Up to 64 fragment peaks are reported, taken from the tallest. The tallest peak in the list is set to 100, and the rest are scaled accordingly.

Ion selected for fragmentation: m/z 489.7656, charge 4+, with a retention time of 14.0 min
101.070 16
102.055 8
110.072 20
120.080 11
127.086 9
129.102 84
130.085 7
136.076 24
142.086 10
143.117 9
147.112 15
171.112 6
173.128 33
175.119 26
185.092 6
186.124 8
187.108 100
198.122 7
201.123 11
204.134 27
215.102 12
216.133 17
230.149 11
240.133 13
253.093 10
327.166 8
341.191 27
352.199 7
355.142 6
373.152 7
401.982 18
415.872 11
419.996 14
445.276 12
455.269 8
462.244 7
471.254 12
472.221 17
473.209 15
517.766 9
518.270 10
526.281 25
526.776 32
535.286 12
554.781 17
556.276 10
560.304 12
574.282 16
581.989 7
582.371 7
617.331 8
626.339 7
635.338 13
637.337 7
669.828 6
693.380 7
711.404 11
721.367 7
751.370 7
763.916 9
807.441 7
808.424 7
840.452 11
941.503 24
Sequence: DVSKGSISIQTEEKIHGK
Match probability: 99%
Modifications: none
Monoisotopic mass: 1955.0324 Da
Explained intensity: 62%
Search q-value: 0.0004
Protein's organism: Homo sapiens
Neutral mass: 1955.033 Da
Residues whose order the peaks leave open: D1-V2, S3-K4, G5-S6, S8-I9, K14-I15
Ions assigned:
101.070 16 Q immonium
102.055 8 E immonium
110.072 20 H immonium
120.080 11 unassigned
127.086 9 unassigned
129.102 84 y1-H2O
130.085 7 y1-NH3
136.076 24 unassigned
142.086 10 unassigned
143.117 9 unassigned
147.112 15 y1
171.112 6 unassigned
173.128 33 internal SI-CO
175.119 26 unassigned
185.092 6 unassigned
186.124 8 y2-H2O
187.108 100 a2
198.122 7 internal SK-H2O
201.123 11 internal SI
204.134 27 y2
215.102 12 b2
216.133 17 internal SK
230.149 11 unassigned
240.133 13 unassigned
253.093 10 unassigned
327.166 8 unassigned
341.191 27 y3
352.199 7 unassigned
355.142 6 unassigned
373.152 7 unassigned
401.982 18 unassigned
415.872 11 unassigned
419.996 14 unassigned
445.276 12 unassigned
455.269 8 unassigned
462.244 7 y8-H2O++
471.254 12 y8++
472.221 17 unassigned
473.209 15 unassigned
517.766 9 unassigned
518.270 10 unassigned
526.281 25 y9-H2O++
526.776 32 y9-NH3++
535.286 12 y9++
554.781 17 unassigned
556.276 10 b6-H2O
560.304 12 unassigned
574.282 16 b6
581.989 7 unassigned
582.371 7 y5
617.331 8 unassigned
626.339 7 y11-H2O++
635.338 13 y11++
637.337 7 unassigned
669.828 6 unassigned
693.380 7 unassigned
711.404 11 y6
721.367 7 unassigned
751.370 7 unassigned
763.916 9 y14++
807.441 7 unassigned
808.424 7 b15++
840.452 11 y7
941.503 24 y8

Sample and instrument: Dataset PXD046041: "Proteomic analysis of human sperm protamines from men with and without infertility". The sample comes from Homo sapiens. The sample: material: sperm; extract: acid-extracted protamines, gel bands of protamine 1 and 2. Protease for the digest: trypsin. Acquisition was done on Orbitrap Fusion Lumos.